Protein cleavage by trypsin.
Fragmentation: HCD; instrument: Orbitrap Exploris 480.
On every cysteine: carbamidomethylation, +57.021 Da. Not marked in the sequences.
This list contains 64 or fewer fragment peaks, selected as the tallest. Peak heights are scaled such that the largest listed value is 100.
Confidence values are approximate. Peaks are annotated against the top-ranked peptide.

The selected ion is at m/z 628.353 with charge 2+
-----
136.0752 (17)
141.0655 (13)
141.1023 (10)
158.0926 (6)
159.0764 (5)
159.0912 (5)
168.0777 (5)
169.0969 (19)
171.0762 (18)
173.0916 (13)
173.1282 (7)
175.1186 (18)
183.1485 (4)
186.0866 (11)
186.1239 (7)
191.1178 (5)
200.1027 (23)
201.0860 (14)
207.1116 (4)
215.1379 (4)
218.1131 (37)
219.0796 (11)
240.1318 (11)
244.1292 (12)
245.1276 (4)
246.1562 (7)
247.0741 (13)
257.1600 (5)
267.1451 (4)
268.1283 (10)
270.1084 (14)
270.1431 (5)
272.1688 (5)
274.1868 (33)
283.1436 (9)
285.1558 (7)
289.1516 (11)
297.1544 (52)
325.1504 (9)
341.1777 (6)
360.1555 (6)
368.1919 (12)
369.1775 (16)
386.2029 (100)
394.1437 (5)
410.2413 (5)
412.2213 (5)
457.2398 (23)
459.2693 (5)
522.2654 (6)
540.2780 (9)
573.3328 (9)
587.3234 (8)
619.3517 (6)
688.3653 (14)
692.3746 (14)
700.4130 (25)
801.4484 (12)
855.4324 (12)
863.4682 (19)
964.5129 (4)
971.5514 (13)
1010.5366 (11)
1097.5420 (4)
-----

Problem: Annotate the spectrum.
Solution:
| m/z | ion |
|---|---|
| 175.1186 | y1 |
| 274.1868 | y2 |
| 573.3328 | y5 |
| 688.3653 | y6 |
| 801.4484 | y7 |
| 971.5514 | y9 |
| 186.0866 | b2 |
| 285.1558 | b3 |
| 168.0777 | b2-H2O |
| 267.1451 | b3-H2O |
| 268.1283 | b3-NH3 |
| 325.1504 | b4-NH3 |
| 964.5129 | b10-H2O |
| 158.0926 | a2 |
| 257.1600 | a3 |
| 619.3517 | parent-H2O++ |

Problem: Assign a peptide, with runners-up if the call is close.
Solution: QGVGLIN[+0.9840]AIDVR, probability 99%

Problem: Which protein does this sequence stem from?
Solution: 5'-nucleotidase SurE (surE, Q1LG39), residues 187 to 198.

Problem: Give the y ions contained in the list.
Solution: y1, y2, y5, y6, y7 and y9.